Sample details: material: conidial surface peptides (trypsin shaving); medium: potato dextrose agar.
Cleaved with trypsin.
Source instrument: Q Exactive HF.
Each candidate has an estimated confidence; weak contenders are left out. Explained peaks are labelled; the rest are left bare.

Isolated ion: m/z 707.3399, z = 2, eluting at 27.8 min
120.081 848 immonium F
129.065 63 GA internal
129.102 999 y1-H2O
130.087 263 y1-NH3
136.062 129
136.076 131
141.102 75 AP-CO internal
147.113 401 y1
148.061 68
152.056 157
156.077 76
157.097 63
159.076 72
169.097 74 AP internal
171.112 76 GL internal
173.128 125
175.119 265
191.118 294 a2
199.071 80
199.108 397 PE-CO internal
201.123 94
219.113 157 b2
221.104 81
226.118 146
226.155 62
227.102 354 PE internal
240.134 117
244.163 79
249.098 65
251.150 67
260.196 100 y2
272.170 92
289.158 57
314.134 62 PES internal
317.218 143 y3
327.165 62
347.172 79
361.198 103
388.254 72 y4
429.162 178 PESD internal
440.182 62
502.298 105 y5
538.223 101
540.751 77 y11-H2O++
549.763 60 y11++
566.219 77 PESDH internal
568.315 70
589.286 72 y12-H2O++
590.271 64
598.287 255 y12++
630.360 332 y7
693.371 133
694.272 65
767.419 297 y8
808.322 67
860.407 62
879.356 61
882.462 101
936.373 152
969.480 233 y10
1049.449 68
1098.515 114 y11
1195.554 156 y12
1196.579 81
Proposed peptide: FAPESDHGANAGLK, high
Mods: none; Calculated mass: 1412.6684 Da; Precursor mass error: -2.3 ppm; Share of listed intensity explained: 65%; Bonds covered: 10 of 13; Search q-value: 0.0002; Residues whose order the peaks leave open: F1-A2, S5-D6, G8-A9